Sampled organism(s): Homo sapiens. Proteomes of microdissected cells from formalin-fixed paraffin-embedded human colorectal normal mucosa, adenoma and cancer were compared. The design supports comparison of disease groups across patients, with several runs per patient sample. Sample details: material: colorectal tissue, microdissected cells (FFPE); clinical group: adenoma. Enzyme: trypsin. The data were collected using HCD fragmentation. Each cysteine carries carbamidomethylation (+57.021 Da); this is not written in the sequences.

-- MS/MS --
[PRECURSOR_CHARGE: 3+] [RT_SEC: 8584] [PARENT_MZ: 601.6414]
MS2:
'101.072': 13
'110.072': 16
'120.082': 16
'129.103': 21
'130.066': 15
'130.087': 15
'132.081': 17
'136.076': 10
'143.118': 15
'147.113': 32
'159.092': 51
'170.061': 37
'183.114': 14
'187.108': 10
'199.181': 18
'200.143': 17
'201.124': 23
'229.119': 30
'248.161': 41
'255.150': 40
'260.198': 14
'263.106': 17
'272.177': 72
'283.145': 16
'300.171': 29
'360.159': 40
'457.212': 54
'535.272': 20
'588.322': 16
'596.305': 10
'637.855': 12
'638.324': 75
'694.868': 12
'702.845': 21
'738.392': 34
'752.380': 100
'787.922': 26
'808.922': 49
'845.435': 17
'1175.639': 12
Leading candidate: WLVEPRCLVDSAETK
Est. probability: 99%
Calculated monoisotopic mass: 1801.9033 Da
Mass error: -0.5 ppm
Matched intensity: 54%
From protein: LLGL scribble cell polarity complex component 2 (LLGL2, Q6P1M3)
Species: Homo sapiens
Explained peaks: 129.103 (y1-H2O+) | 130.087 (y1-NH3+) | 147.113 (y1+) | 159.092 (immonium W) | 201.124 (VE-CO internal) | 229.119 (VE internal) | 248.161 (y2+) | 272.177 (a2+) | 300.171 (b2+) | 535.272 (y5+) | 638.324 (y11++) | 702.845 (y12++) | 752.380 (y13++) | 808.922 (y14++) | 845.435 (y8-NH3+)